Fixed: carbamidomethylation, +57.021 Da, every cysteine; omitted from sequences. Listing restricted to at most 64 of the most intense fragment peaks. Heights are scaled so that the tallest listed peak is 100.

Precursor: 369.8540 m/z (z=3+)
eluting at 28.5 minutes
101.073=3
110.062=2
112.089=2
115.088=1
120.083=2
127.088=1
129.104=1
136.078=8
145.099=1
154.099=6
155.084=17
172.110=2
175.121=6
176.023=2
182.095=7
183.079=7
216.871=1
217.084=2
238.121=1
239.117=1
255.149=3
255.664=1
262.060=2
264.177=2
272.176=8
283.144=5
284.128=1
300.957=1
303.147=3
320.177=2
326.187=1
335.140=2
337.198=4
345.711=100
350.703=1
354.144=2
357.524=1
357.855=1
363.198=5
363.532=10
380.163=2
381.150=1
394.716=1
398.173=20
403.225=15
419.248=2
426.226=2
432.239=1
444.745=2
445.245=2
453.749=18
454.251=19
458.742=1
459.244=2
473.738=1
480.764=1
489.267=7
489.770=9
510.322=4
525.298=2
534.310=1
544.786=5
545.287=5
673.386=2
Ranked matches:
1. SGQYFVNHR [0.85]
Chemical formula: C49H70N16O14
Precursor mass error: +13.0 ppm
Measured neutral mass: 1106.540 Da
Residues the ladder does not order: S1-F5, N7-H8
Fragment ions: y1 +R at 175.121 | y3 +NH at 426.226 | y4 +V at 525.298 | y7-NH3^2 at 473.738 | imm R-NH3 at 112.089 | imm F at 120.083 | imm Y at 136.078

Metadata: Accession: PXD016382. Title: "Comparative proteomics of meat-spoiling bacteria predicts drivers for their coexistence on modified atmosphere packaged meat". Experimental condition: material: bacterial cells; medium: meat simulation medium; time: exponential growth phase. Proteolysis: trypsin. Fragmentation by HCD; spectra measured on Q Exactive HF-X.